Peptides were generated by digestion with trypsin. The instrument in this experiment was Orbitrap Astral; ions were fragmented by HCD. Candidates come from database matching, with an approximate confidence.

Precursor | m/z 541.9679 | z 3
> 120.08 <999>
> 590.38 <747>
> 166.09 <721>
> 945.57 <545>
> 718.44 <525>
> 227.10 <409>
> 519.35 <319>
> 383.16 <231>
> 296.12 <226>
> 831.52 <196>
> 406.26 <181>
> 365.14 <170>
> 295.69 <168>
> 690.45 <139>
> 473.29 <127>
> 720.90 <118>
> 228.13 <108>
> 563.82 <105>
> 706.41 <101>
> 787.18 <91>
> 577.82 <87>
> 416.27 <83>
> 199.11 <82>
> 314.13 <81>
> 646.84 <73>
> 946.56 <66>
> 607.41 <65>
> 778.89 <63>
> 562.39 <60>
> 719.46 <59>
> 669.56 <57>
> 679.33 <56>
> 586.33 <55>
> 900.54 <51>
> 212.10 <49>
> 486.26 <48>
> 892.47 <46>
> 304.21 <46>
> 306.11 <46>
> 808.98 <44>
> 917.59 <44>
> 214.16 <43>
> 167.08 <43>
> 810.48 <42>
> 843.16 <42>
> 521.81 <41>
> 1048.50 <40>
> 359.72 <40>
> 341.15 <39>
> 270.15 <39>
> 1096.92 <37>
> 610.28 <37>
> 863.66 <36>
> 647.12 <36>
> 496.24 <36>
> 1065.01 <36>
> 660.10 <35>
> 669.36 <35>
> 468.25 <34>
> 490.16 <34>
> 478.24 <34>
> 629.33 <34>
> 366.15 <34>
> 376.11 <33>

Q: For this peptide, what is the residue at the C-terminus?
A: Phenylalanine [F].

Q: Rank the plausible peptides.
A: [TMTpro]-TLAQLNPESSLF
Certainty: 99%

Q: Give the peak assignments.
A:
120.08 → Imm-F
166.09 → y1
199.11 → int(PE-CO)
212.10 → int(NP)
227.10 → int(PE)
228.13 → int(LN)
296.12 → int(PES-H2O)
314.13 → int(PES)
341.15 → int(NPE)
406.26 → b1
519.35 → b2
562.39 → a3
590.38 → b3
679.33 → y6
690.45 → a4
718.44 → b4
831.52 → b5
945.57 → b6

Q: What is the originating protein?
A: Glucose-6-phosphate isomerase (GPI, P06744), residues 195 to 206.